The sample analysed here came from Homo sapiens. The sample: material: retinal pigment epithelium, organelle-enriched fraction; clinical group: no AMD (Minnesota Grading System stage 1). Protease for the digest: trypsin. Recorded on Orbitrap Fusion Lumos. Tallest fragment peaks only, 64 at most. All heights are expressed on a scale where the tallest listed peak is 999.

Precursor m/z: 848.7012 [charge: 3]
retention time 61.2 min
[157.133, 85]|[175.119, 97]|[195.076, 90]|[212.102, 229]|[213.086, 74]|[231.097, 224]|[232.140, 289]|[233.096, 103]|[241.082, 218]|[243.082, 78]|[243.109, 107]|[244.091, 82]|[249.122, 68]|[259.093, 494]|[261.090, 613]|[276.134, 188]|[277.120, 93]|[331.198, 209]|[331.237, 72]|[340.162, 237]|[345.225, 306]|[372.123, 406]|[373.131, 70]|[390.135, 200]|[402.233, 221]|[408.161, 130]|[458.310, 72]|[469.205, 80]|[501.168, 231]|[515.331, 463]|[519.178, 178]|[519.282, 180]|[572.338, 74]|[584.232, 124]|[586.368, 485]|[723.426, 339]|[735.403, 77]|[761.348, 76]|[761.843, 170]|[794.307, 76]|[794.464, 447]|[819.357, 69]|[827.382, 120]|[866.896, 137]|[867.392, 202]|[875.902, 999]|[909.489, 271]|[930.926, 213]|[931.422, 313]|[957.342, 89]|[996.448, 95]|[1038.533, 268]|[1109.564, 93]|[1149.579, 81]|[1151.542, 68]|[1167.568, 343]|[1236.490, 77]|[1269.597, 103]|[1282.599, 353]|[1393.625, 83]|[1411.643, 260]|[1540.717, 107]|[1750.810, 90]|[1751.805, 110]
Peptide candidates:
  EEMEFQPNQEDEEDAHAGIIGR - 99%
Mods: none | Calculated monoisotopic mass: 2543.0871 Da | Backbone bonds with an ion: 18 of 21 | From protein: Bestrophin-1 (BEST1, O76090) | Protein positions: 371-392 | Taxon: Homo sapiens | Measured neutral mass: 2543.082 Da
Assignments:
[157.133, 85] unknown|[175.119, 97] y1|[195.076, 90] unknown|[212.102, 229] internal-PN|[213.086, 74] unknown|[231.097, 224] a2|[232.140, 289] y2|[233.096, 103] internal-EM-CO|[241.082, 218] b2-H2O|[243.082, 78] internal-EM-H2O|[243.109, 107] internal-NQ|[244.091, 82] unknown|[249.122, 68] internal-EF-CO|[259.093, 494] b2|[261.090, 613] internal-EM|[276.134, 188] internal-FQ|[277.120, 93] internal-EF|[331.198, 209] unknown|[331.237, 72] unknown|[340.162, 237] internal-QPN|[345.225, 306] y3|[372.123, 406] b3-H2O|[373.131, 70] unknown|[390.135, 200] b3|[402.233, 221] unknown|[408.161, 130] internal-MEF|[458.310, 72] y4|[469.205, 80] internal-PNQE|[501.168, 231] b4-H2O|[515.331, 463] y5|[519.178, 178] b4|[519.282, 180] unknown|[572.338, 74] unknown|[584.232, 124] internal-PNQED|[586.368, 485] y6|[723.426, 339] y7|[735.403, 77] unknown|[761.348, 76] y14-H2O++|[761.843, 170] y14-NH3++|[794.307, 76] b6|[794.464, 447] y8|[819.357, 69] unknown|[827.382, 120] y15++|[866.896, 137] y16-H2O++|[867.392, 202] y16-NH3++|[875.902, 999] y16++|[909.489, 271] y9|[930.926, 213] y17-H2O++|[931.422, 313] y17-NH3++|[957.342, 89] unknown|[996.448, 95] unknown|[1038.533, 268] y10|[1109.564, 93] unknown|[1149.579, 81] y11-H2O|[1151.542, 68] unknown|[1167.568, 343] y11|[1236.490, 77] unknown|[1269.597, 103] unknown|[1282.599, 353] y12|[1393.625, 83] y13-H2O|[1411.643, 260] y13|[1540.717, 107] unknown|[1750.810, 90] y16|[1751.805, 110] y16 isotope